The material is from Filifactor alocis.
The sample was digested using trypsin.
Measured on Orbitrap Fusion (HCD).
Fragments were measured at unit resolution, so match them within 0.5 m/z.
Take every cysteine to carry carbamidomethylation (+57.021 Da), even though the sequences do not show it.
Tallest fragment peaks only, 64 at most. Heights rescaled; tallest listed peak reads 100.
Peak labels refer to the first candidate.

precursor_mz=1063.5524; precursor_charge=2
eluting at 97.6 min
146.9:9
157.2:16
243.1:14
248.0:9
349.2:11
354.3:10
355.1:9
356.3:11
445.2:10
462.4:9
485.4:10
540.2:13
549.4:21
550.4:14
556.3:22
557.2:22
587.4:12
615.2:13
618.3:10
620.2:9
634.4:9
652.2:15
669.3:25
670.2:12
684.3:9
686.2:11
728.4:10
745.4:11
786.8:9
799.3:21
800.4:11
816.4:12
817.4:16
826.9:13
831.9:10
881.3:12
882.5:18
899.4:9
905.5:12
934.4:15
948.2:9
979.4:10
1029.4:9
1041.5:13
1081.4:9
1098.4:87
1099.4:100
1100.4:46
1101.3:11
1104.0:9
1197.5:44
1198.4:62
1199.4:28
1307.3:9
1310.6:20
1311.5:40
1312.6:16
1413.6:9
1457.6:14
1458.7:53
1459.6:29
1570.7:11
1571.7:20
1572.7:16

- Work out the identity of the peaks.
  146.9 y1+, 248.0 y2+, 349.2 y3+, 549.4 y5+, 620.2 y6+, 881.3 y8+, 1041.5 y9+, 1098.4 y10+, 1197.5 y11+, 1310.6 y12+, 1457.6 y13+, 1570.7 y14+, 556.3 b5+, 669.3 b6+, 816.4 b7+, 445.2 y4-NH3+, 1081.4 y10-NH3+, 652.2 b6-NH3+, 799.3 b7-NH3+, 157.2 a2+, 670.2 b6+ isotope, 800.4 b7-NH3+ isotope

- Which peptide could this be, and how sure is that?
  AIENQLFLVGCNFASLTTK
Probability: 99%

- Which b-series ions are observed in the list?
  b5, b6 and b7.